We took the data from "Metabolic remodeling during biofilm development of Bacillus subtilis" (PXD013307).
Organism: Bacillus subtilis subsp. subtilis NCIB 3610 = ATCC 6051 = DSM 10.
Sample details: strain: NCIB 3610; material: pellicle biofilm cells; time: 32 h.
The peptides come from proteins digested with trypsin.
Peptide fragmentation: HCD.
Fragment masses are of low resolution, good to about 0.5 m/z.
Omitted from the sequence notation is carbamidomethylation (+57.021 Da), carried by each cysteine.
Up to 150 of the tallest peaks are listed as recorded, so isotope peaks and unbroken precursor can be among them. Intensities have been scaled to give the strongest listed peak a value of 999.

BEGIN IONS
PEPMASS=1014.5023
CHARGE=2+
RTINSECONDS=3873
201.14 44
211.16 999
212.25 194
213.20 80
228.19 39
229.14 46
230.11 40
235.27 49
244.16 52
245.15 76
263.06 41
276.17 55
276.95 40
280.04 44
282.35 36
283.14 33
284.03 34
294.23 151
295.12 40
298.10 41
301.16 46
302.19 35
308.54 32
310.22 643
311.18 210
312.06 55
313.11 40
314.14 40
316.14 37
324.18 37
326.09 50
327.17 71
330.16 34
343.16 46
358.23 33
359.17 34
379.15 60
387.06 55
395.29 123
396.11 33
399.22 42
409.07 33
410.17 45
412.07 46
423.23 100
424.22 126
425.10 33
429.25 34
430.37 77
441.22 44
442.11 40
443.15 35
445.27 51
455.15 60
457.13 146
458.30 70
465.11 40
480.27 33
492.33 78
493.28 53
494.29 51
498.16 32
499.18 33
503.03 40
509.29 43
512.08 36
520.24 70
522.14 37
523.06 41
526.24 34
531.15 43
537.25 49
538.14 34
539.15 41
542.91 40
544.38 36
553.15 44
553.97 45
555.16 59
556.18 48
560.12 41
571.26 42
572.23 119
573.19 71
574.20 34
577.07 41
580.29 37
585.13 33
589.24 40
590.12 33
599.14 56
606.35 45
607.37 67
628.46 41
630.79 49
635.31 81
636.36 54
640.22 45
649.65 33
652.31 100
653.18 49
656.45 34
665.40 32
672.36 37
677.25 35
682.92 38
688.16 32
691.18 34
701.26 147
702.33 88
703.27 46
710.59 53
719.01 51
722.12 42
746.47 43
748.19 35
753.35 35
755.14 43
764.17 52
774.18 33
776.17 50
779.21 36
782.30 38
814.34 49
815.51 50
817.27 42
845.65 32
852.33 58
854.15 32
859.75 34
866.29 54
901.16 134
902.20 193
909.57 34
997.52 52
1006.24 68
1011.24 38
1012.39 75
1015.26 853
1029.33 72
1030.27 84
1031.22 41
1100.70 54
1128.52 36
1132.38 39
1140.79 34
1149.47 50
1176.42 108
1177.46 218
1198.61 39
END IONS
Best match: PLVLNDEAFQSIEDYFK
Confidence in the match: 0.99
Formula: C94H138N20O30; Theoretical neutral mass: 2026.9888 Da; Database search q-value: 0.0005; From protein: Putative competence-damage inducible protein (cinA, P46323); Neutral mass: 2026.990 Da; Order not shown by the fragments: P1-L2, E7-A8, F9-Q10, F16-K17
Peaks accounted for:
b2: 211.16
b3: 310.22
y2: 294.23
y5: 701.26
y3: 457.13
y7: 901.16
a4: 395.29
y4: 572.23
y9: 1176.42
b4: 423.23
b6: 652.31
y5 iso1: 702.33
b6-NH3: 635.31
b5-NH3: 520.24
b8: 852.33
y6: 814.34
b5: 537.25
b6 iso1: 653.18